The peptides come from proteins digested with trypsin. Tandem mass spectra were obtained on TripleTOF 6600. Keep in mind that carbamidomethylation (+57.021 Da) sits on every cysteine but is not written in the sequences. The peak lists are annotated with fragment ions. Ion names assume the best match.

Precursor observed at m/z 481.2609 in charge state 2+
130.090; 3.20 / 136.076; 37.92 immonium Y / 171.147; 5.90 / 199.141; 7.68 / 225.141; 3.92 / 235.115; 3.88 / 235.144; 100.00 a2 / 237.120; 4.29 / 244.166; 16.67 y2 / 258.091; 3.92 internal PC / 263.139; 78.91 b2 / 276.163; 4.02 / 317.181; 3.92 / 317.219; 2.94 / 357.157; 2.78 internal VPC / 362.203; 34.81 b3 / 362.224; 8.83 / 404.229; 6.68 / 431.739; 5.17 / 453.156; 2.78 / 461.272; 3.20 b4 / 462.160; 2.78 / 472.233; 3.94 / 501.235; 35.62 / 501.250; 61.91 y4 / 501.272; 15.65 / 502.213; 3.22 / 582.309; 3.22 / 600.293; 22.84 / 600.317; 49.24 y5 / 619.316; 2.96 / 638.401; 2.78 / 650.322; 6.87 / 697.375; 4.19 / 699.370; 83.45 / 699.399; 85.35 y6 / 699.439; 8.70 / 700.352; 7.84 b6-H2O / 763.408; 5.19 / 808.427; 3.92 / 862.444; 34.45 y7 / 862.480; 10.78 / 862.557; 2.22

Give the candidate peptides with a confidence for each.
#1 VYVVPCPK, firm

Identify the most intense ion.
The ion observed at m/z 235.144 is a2. It represents the first 2 residues (VY), charge 1+, minus CO.